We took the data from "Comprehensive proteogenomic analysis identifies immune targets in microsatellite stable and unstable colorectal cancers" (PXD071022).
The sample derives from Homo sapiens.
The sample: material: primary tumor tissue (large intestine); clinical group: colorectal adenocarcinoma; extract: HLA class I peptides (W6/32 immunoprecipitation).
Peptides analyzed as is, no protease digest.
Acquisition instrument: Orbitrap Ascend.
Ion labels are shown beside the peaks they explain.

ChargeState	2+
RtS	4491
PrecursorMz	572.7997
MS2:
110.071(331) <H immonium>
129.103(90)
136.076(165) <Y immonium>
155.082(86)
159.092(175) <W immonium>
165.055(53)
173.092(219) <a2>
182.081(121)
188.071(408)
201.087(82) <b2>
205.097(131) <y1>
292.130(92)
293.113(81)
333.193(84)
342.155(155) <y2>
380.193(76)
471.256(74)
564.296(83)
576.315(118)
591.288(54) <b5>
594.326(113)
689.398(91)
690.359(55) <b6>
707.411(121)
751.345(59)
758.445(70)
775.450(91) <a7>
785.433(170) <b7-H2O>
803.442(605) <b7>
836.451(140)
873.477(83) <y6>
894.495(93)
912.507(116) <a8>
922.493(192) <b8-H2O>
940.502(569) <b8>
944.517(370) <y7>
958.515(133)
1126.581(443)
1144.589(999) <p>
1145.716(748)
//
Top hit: EAAYRVLHW
Posterior probability: 0.99
Lower-ranked matches: none
Modifications: none; Theoretical neutral mass: 1143.5825 Da; Bonds covered: 6 of 8; Protein: Protrudin (ZFYVE27, Q5T4F4); Protein's organism: Homo sapiens; Precursor neutral mass: 1143.585 Da; Order taken from the database: E1-A2, Y4-R5
Another precursor seems to contribute: HEIITLEQY [z=2] - y1 182.08, b3 380.19, b5 594.33, b6 707.41, b7 836.45